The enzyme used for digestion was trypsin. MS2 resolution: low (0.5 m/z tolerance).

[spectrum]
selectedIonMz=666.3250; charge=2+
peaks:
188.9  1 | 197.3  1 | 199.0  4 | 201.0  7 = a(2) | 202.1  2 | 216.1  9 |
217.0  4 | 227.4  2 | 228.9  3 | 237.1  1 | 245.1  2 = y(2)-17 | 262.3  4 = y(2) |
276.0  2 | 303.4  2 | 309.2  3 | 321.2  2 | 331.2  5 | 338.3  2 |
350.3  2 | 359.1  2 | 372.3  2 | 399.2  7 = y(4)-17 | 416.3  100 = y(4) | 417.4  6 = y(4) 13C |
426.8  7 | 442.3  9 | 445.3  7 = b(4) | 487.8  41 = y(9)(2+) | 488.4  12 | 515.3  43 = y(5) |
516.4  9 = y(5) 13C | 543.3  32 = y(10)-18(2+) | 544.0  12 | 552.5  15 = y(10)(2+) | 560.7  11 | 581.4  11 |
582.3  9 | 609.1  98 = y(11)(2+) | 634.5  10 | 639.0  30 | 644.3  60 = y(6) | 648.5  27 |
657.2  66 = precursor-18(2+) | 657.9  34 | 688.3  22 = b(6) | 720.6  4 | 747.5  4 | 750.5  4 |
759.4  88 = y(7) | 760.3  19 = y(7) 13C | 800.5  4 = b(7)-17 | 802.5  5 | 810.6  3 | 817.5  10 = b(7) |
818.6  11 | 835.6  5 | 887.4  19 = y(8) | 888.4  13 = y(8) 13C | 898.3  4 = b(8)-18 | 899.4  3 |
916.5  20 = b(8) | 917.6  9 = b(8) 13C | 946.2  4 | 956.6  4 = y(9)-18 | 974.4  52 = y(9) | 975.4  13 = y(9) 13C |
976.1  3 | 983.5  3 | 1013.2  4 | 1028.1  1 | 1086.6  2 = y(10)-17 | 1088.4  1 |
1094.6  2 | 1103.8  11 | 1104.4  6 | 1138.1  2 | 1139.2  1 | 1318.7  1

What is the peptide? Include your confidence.
DLESKDEVPGSR, firm, 99%